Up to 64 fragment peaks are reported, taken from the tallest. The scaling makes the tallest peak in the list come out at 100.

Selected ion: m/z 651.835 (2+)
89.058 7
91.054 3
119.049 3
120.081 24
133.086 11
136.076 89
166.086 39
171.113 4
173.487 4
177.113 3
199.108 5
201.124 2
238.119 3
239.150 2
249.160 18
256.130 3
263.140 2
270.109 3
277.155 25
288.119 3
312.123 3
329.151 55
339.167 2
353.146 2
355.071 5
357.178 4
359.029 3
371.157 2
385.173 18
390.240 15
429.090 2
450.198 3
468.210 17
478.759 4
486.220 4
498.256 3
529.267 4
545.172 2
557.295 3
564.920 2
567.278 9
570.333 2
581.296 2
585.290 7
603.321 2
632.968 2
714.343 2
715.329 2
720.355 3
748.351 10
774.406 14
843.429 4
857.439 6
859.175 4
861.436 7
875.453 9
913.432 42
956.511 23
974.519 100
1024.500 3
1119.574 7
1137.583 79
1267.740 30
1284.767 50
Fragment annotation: 166.086 (y1+ +F), 329.151 (y2+ +Y), 529.267 (y4+ +TV), 715.329 (y6+ +GE), 913.432 (y8+ +PT), 277.155 (b2+ +YL), 390.240 (b3+ +L), 774.406 (b7+), 875.453 (b8+ +T), 974.519 (b9+ +V), 1137.583 (b10+ +Y), 570.333 (b5-H2O+), 857.439 (b8-H2O+), 956.511 (b9-H2O+), 1119.574 (b10-H2O+), 249.160 (a2+), 171.113 (internal PT-CO), 199.108 (internal PT), 201.124 (internal TV), 238.119 (internal PTG-H2O), 256.130 (internal PTG), 263.140 (internal VY), 270.109 (internal TGE-H2O), 288.119 (internal TGE), 385.173 (internal PTGE), 486.220 (internal PTGET), 585.290 (internal PTGETV), 120.081 (immonium F), 136.076 (immonium Y)
Proposed peptide: YLLPTGETVYF
Confidence: 99%
Calculated monoisotopic mass: 1301.6544 Da
Intensity explained: 74%
Bonds covered: 7 of 10
Source protein: Echinoderm microtubule-associated protein-like 1 (EML1, O00423)
Position in protein: 239-249
Taxon: Homo sapiens
Precursor neutral mass: 1301.655 Da
Stretches of unproven order: Y1-L2, P4-T5, G6-E7

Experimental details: The sample was prepared from Homo sapiens. The sample: run type: fraction series; strain: SK-N-MC expressing HLA-A*02:01; material: cells; health: Ewing sarcoma; treatment: untreated; extract: HLA class I peptides (bb7.2 immunoprecipitation); fraction: 7. Protease: none. Instrument: Orbitrap Fusion.